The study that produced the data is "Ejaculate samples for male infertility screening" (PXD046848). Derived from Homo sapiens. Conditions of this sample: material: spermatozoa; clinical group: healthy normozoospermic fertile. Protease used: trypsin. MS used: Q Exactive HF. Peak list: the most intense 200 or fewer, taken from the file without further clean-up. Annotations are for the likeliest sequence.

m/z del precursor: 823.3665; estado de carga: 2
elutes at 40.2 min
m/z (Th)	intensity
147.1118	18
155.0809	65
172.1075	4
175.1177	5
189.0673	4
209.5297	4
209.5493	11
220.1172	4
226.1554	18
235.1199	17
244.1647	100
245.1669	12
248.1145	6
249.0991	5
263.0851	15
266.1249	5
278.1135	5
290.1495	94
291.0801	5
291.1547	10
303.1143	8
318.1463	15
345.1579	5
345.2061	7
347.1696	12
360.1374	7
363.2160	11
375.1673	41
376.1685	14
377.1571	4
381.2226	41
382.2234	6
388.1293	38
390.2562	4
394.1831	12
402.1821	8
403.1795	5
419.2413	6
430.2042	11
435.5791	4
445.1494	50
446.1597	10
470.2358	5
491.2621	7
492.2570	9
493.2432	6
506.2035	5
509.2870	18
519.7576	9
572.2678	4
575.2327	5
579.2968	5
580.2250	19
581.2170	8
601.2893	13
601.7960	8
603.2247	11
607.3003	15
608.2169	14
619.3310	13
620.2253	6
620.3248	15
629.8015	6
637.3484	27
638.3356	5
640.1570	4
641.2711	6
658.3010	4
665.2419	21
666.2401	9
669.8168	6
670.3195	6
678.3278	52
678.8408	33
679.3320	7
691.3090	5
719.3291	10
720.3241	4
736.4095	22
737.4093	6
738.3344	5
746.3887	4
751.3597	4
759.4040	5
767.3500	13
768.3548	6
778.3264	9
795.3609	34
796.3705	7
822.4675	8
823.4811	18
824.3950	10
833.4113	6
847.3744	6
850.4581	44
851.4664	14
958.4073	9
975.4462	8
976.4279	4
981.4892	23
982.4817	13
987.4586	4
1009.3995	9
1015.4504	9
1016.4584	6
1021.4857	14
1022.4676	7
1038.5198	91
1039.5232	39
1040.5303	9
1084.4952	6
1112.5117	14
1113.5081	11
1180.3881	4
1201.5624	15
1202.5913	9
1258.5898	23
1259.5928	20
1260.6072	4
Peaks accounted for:
147.1118	y1 +K
244.1647	y2 +P
381.2226	y3 +H
509.2870	y4 +Q
637.3484	y5 +Q
736.4095	y6 +V
850.4581	y7 +N
981.4892	y8 +M
1038.5198	y9 +G
519.7576	y9²⁺
1201.5624	y10 +Y
601.2893	y10²⁺
1258.5898	y11 +G
629.8015	y11²⁺
678.3278	y12²⁺ +P
291.0801	b2 +C(pyrocam)F
388.1293	b3 +P
445.1494	b4 +G
608.2169	b5 +Y
665.2419	b6 +G
1009.3995	b9 +MNV
226.1554	y2-H2O
492.2570	y4-NH3
620.3248	y5-NH3
833.4113	y7-NH3
1021.4857	y9-NH3
669.8168	y12-NH3²⁺
263.0851	a2
360.1374	a3
580.2250	a5
155.0809	int(PG)
189.0673	int(GM)
235.1199	int(HP)
266.1249	int(QH)
278.1135	int(GYG)
318.1463	int(PGY)
345.1579	int(MNV)
375.1673	int(PGYG)
394.1831	int(QQH)
402.1821	int(GMNV)
470.2358	int(NVQQ)
506.2035	int(PGYGM)
245.1669	y2 M+1
376.1685	int(PGYG) M+1
382.2234	y3 M+1
601.7960	y10²⁺ M+1
666.2401	b6 M+1
670.3195	y12-NH3²⁺ M+1
737.4093	y6 M+1
851.4664	y7 M+1
1039.5232	y9 M+1
1040.5303	y9 M+2
1259.5928	y11 M+1
1260.6072	y11 M+2
Call: C(pyrocam)FPGYGMNVQQHPK
Certainty: medium, 75%